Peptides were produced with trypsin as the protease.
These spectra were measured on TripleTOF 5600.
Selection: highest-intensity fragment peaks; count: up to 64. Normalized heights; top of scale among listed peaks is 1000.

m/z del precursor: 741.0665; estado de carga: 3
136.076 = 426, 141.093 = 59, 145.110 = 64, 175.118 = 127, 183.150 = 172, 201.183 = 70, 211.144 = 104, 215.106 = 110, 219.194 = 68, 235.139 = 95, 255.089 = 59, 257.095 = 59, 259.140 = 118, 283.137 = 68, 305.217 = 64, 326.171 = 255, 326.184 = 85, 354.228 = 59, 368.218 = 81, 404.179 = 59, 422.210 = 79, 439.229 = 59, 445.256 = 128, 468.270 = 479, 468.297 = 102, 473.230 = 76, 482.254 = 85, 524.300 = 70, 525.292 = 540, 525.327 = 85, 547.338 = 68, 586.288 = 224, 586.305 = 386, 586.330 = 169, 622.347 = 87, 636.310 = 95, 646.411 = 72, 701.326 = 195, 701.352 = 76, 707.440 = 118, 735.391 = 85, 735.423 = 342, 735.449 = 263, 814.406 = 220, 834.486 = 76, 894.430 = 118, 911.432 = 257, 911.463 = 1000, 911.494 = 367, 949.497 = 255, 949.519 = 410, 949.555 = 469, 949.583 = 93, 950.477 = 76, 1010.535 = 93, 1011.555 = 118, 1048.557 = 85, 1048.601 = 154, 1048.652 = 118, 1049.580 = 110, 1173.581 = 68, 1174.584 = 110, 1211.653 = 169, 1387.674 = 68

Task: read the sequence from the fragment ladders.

A precursor at m/z 741.0665 with charge 3+ means a neutral mass of 2220.178 Da.

y series (read from the C-terminus; start 19.018, water plus a proton):
y1 175.118: +156.100 = R
y3 439.229: +264.111 = a mass that would fit T + Y
y4 586.305: +147.076 = F
y5 701.326: +115.021 = D
y6 814.406: +113.080 = L/I
y7 911.463: +97.057 = P
y8 1010.535: +99.072 = V
y9 1173.581: +163.046 = Y
y11 1387.674: +214.093 = a mass that would fit D + V
MH+ exceeds the last y ion by 833.51, corresponding to an open gap

b series, reading in from the N-terminus, initial value a proton (1.007):
b1 468.270: +467.263 = Y with the terminal +304.21
b2 525.292: +57.022 = G
b3 622.347: +97.055 = P
b4 735.423: +113.076 = L/I
b5 834.486: +99.063 = V
b6 949.519: +115.033 = D
b7 1048.601: +99.082 = V
b8 1211.653: +163.052 = Y

Together the steps give [iTRAQ8plex]-YGPLVDVYVPLDF[gap 264.111]R, with each open stretch written as its mass. I and L are not distinguished.

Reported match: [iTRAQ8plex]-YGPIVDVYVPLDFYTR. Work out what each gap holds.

264.111 = YT (calculated 264.111)
Calculated mass 2220.177 Da; observed 2220.178 Da.

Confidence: very strong
Fragment ions: 136.076 (imm(Y)), 175.118 (y1), 183.150 (PI-CO internal), 211.144 (PI internal), 259.140 (y2-NH3), 326.171 (PLD internal), 422.210 (y3-NH3), 439.229 (y3), 468.270 (b1), 525.292 (b2), 586.305 (y4), 622.347 (b3), 701.326 (y5), 707.440 (a4), 735.391 (parent-NH3 3+), 735.423 (b4), 814.406 (y6), 834.486 (b5), 894.430 (y7-NH3), 911.463 (y7), 949.519 (b6), 1010.535 (y8), 1048.601 (b7), 1173.581 (y9), 1211.653 (b8), 1387.674 (y11)